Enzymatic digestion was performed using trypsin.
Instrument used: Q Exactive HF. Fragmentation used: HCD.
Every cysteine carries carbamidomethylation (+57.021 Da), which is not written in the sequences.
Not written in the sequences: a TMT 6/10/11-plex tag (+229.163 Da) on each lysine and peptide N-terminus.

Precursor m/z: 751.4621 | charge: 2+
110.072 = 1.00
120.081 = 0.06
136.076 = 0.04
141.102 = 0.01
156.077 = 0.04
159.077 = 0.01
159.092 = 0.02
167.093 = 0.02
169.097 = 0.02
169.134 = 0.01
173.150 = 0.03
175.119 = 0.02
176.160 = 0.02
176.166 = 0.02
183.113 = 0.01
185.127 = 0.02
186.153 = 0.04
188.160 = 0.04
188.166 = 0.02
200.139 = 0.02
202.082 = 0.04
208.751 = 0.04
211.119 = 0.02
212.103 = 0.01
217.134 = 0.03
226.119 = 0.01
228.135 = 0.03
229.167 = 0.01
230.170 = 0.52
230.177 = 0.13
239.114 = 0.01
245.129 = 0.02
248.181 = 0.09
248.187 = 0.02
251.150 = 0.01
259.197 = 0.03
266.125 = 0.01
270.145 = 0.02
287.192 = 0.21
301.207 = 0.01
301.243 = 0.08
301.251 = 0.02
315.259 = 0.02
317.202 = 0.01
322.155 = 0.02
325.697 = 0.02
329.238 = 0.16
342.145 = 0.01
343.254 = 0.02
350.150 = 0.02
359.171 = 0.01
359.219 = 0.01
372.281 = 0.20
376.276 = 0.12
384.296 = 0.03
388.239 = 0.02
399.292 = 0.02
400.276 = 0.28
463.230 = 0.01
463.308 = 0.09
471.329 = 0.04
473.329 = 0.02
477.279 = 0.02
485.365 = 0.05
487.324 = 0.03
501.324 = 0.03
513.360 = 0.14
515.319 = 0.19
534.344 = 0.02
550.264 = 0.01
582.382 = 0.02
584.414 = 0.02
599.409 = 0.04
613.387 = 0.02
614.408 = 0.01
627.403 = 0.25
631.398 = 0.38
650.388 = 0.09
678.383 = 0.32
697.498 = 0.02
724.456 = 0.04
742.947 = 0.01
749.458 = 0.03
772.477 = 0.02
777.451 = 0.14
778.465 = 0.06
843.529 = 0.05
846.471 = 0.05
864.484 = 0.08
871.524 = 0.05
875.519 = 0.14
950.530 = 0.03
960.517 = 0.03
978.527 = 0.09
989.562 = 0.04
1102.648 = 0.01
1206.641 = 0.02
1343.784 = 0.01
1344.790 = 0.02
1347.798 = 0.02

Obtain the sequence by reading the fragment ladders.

Precursor m/z = 751.4621, charge = 2+, neutral mass = 1500.910 Da.

y series from the C-terminal end, starting value H2O + H+ (19.018):
y1 376.276: +357.258 = K(+229.16)
y2 463.308: +87.032 = S
y3 534.344: +71.036 = A
y4 631.398: +97.054 = P
y5 778.465: +147.067 = F
y6 875.519: +97.054 = P
y7 989.562: +114.043 = N
y8 1102.648: +113.086 = L/I
Last y -> MH+ (whole peptide): 399.27 = possibly A + V, or G + L/I, after taking off the terminal +229.16 (order not shown)

The b-ion series, read from the N-terminus, with a start of 1.007 (one proton):
b1 287.192: +286.185 = G with the terminal +229.16
b2 400.276: +113.084 = L/I
b3 513.360: +113.084 = L/I
b4 627.403: +114.043 = N
b5 724.456: +97.053 = P
b6 871.524: +147.068 = F

The sequence assigned to this spectrum is GIINPFPASK, and its computed mass is 1500.907 Da. These steps cannot tell L from I.

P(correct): 99%
Fragment matches: intact tag at 230.170, y(4) at 631.398, b(2) at 400.276, b(4) at 627.403, b(1) at 287.192, a(2) at 372.281, b(3) at 513.360, y(6) at 875.519, y(1) at 376.276, y(2) at 463.308, immonium F at 120.081, y(5) at 778.465, a(3) at 485.365, b(6) at 871.524, a(6) at 843.529, a(4) at 599.409, b(5) at 724.456, y(7) at 989.562, a(1) at 259.197, y(3) at 534.344, y(4)-H2O at 613.387, y(8) at 1102.648, NPF internal at 359.171, precursor-NH3 2+ at 742.947